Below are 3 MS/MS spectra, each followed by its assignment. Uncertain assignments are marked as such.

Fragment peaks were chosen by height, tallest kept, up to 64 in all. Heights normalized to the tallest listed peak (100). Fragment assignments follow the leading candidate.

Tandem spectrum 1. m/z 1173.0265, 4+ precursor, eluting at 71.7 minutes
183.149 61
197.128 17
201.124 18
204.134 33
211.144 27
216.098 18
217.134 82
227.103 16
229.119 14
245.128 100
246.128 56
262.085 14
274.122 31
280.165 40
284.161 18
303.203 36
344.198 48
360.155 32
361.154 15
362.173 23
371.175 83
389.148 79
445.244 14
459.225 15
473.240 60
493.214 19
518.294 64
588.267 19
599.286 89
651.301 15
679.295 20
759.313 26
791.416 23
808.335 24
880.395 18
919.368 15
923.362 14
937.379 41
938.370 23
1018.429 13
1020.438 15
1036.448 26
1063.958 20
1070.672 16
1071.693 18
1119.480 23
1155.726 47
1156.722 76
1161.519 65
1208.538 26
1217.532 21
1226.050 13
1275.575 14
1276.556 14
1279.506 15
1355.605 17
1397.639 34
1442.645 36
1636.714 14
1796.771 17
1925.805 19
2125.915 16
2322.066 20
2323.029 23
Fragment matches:
204.134	y2 +GK
303.203	y3 +V
518.294	y5 +SQ
791.416	y7 +C[Carbamidomethyl]I
1208.538	y10 +C[Carbamidomethyl]QE
1355.605	y11 +F
1442.645	y12 +S
1636.714	y14 +GH
1796.771	y15 +C[Carbamidomethyl]
1925.805	y16 +E
2125.915	y18 +SI
1161.519	y20 2+ +PV
1226.050	y21 2+ +E
1275.575	y22 2+ +V
1397.639	y24 2+ +PF
362.173	b3 +LTM[Oxidation]
493.214	b4 +M
679.295	b5 +W
808.335	b6 +E
937.379	b7 +E
1036.448	b8 +V
1217.532	y21-NH3 2+
197.128	b2-H2O
919.368	b7-H2O
1018.429	b8-H2O
1119.480	b9-H2O
1279.506	b10-H2O
651.301	a5
284.161	int PVS
344.198	int PFV
360.155	int DPF
361.154	int VTC[Carbamidomethyl]
371.175	int C[Carbamidomethyl]PI
389.148	int C[Carbamidomethyl]LD
459.225	int DPFV
473.240	int LDPF
599.286	int PIC[Carbamidomethyl]LD
Best match: LTM[Oxidation]MWEEVTC[Carbamidomethyl]PIC[Carbamidomethyl]LDPFVEPVSIEC[Carbamidomethyl]GHSFC[Carbamidomethyl]QEC[Carbamidomethyl]ISQVGK - 75%; LTMM[Oxidation]WEEVTC[Carbamidomethyl]PIC[Carbamidomethyl]LDPFVEPVSIEC[Carbamidomethyl]GHSFC[Carbamidomethyl]QEC[Carbamidomethyl]ISQVGK - 20%
The fragments leave the site open.

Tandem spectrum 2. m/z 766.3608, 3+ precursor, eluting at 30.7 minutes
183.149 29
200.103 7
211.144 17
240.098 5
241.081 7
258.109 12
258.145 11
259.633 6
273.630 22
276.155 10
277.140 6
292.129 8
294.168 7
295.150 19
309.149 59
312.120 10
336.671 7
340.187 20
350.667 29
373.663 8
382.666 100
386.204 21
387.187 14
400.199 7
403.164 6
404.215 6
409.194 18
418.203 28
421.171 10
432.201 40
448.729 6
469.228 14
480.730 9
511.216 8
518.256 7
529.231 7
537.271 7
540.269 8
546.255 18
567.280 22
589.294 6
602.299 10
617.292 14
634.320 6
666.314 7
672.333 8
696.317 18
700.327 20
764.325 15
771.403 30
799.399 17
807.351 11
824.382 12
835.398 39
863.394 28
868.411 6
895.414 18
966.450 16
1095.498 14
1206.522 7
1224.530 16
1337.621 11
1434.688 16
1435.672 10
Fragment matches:
276.155	y2 +EK
404.215	y3 +Q
567.280	y4 +Y
696.317	y5 +E
824.382	y6 +Q
895.414	y7 +A
966.450	y8 +A
1095.498	y9 +E
1224.530	y10 +E
1337.621	y11 +L
1434.688	y12 +P
294.168	b2 +HR
409.194	b3 +D
546.255	b4 +H
273.630	b4 2+
617.292	b5 +A
309.149	b5 2+
764.325	b6 +M[Oxidation]
382.666	b6 2+
863.394	b7 +V
432.201	b7 2+
480.730	b8 2+ +P
537.271	b9 2+ +L
666.314	b11 2+ +EE
258.145	y2-H2O
386.204	y3-H2O
387.187	y3-NH3
807.351	y6-NH3
1206.522	y10-H2O
277.140	b2-NH3
529.231	b4-NH3
700.327	b6-CH4SO
373.663	b6-H2O 2+
799.399	b7-CH4SO
518.256	a4
589.294	a5
835.398	a7
183.149	int PL-CO
200.103	int AQ
211.144	int PL
240.098	int QE-H2O
258.109	int QE
292.129	int YQ
340.187	int PLE
403.164	int QEY-H2O
421.171	int QEY
469.228	int PLEE
540.269	int PLEEA
Best match: HRDHAM[Oxidation]VPLEEAAQEYQEK - 99%
Precursor error: +2.8 ppm

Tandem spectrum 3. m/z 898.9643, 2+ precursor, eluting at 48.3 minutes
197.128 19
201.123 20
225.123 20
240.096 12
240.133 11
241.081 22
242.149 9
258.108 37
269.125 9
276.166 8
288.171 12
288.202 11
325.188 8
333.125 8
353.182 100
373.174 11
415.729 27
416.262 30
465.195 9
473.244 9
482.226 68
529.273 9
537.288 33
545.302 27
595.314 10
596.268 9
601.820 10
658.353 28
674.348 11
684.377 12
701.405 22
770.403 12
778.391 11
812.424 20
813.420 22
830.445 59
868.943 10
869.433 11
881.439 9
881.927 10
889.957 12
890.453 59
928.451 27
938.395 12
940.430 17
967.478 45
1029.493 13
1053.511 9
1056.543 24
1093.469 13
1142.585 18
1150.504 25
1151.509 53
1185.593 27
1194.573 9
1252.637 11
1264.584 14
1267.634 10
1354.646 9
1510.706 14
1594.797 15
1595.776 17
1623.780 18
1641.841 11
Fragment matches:
288.202	y2 +LR
416.262	y3 +Q
545.302	y4 +E
701.405	y5 +R
830.445	y6 +E
473.244	y7 2+ +D
537.288	y8 2+ +K
601.820	y9 2+ +E
658.353	y10 2+ +L
225.123	b2 +[Gln->pyro-Glu]-QL
353.182	b3 +Q
482.226	b4 +E
595.314	b5 +L
967.478	b8 +EKD
1252.637	b10 +ER
684.377	y5-NH3
812.424	y6-H2O
813.420	y6-NH3
928.451	y7-NH3
1056.543	y8-NH3
1185.593	y9-NH3
778.391	y12-NH3 2+
465.195	b4-NH3
197.128	a2
325.188	a3
889.957	p-H2O 2+
890.453	p-NH3 2+
240.096	int QE-H2O
242.149	int LQ
258.108	int QE
373.174	int EKD
529.273	int KDER
Best match: [Gln->pyro-Glu]-QLQELEKDEREQLR - 99%
Precursor error: +4.2 ppm

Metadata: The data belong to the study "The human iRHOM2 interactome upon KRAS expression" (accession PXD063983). The biological material was derived from Homo sapiens. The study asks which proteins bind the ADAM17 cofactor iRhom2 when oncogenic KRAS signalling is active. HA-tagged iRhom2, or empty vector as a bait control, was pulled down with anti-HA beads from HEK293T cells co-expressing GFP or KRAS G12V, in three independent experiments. The digest was prepared with trypsin. The instrument was Q Exactive, and the fragmentation method was HCD.